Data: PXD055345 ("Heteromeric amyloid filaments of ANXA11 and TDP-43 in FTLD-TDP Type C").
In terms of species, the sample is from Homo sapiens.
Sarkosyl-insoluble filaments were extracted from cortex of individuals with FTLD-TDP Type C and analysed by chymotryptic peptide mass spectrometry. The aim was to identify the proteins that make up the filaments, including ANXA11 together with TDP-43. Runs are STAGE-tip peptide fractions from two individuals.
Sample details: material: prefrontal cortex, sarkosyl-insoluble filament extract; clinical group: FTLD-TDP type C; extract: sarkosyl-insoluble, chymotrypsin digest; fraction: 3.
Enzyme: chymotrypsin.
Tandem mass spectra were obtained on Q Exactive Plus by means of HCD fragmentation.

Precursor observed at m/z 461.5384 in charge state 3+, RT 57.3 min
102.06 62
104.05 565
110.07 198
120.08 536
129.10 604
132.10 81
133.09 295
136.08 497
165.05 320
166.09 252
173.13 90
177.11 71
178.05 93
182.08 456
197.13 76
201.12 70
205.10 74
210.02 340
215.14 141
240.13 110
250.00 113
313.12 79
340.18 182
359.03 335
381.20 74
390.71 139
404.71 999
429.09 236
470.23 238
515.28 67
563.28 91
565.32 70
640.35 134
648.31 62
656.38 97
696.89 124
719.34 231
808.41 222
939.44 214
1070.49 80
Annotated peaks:
  102.06 imm. E
  104.05 imm. M
  110.07 imm. H
  136.08 imm. Y
  182.08 y1
  313.12 y2
  340.18 b6++
  381.20 b3
  404.71 b7++
  470.23 b8++
  565.32 b5
  808.41 b7
  939.44 b8
  1070.49 b9
Peptide matches: {"RSHLANEMMMY": 0.99}
Mods: none
Molecular formula: C57H91N17O17S3
Theoretical neutral mass: 1381.5941 Da
Intensity explained: 45%
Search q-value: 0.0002
Observed mass: 1381.593 Da
Residues whose order the peaks leave open: R1-H3, L4-A5